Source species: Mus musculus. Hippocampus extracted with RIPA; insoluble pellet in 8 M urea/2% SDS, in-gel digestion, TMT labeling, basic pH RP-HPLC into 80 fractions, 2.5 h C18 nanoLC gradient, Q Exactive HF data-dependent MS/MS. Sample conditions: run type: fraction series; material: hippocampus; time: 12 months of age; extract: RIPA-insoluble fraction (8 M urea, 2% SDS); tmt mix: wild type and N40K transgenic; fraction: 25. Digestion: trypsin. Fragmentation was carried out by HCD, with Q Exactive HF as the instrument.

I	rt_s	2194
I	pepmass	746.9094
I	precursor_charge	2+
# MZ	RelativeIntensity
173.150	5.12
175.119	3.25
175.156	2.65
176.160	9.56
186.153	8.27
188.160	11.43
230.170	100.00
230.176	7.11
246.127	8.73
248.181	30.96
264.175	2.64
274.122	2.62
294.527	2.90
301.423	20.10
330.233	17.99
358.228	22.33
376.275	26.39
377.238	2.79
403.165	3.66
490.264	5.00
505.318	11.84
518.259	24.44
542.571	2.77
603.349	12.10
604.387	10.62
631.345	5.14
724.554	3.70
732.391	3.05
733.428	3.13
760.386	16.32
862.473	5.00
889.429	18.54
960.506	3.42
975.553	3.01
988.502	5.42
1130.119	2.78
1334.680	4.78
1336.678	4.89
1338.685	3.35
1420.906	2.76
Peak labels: 376.28: y1; 505.32: y2; 604.39: y3; 733.43: y4; 862.47: y5; 975.55: y6; 358.23: b1; 518.26: b2; 631.35: b3; 760.39: b4; 889.43: b5; 988.50: b6; 330.23: a1; 490.26: a2; 603.35: a3; 732.39: a4; 960.51: a6; 246.13: int C(cam)I-CO; 274.12: int C(cam)I; 403.17: int C(cam)IE; 230.17: intact tag
Rank 1: (tmt)-QC(cam)IEEVEK(tmt)
ID confidence: firm, 99%
Monoisotopic mass: 1491.8009 Da | Intensity explained: 70%